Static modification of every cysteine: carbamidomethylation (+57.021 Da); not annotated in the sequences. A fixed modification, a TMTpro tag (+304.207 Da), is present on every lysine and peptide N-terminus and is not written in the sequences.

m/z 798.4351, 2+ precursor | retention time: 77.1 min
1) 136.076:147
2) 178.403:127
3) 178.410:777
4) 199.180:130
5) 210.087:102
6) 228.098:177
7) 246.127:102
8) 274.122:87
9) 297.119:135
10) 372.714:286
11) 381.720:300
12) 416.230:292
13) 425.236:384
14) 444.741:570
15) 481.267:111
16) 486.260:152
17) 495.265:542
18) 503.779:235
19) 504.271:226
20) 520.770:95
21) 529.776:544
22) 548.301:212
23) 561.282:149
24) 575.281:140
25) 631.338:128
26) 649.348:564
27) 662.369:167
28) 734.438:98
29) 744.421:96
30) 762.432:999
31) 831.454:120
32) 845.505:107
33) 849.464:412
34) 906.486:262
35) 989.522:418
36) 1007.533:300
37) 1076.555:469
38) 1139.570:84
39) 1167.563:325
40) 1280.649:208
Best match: AGDTLSGTCLLIA
Conf.: 99%
Elemental formula: C62[13C]7H119N15[15N]2O23S | Monoisotopic mass: 1594.8561 Da | Mass error: -0.3 ppm | Share of listed intensity explained: 39% | Taxon: Homo sapiens | Measured neutral mass: 1594.856 Da | Cleavage: one end was not made by the enzyme | Residues whose order the peaks leave open: A1-D3, L11-A13
Fragment assignments: 548.301 [b3] | 649.348 [b4] | 762.432 [b5] | 849.464 [b6] | 906.486 [b7] | 1007.533 [b8] | 1167.563 [b9] | 1280.649 [b10] | 631.338 [b4-H2O] | 744.421 [b5-H2O] | 831.454 [b6-H2O] | 989.522 [b8-H2O] | 734.438 [a5] | 1139.570 [a9]

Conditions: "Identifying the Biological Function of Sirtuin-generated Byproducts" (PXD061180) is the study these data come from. The sample comes from Homo sapiens. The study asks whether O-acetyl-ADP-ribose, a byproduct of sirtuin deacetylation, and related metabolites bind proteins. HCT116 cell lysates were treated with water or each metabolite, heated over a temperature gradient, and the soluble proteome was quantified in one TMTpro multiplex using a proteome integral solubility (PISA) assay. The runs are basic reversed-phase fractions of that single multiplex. Experimental condition: strain: HCT116; material: cell lysate; extract: soluble fraction after 48-58 °C heat gradient; multiplexed treatments: water control, O-acetyl-ADP-ribose, ADP-ribose, nicotinamide, NAD, AMP (1 mM each). The protein sample was treated with trypsin for digestion. The peptide ions were fragmented by HCD; the mass spectrometer was Orbitrap Fusion Lumos.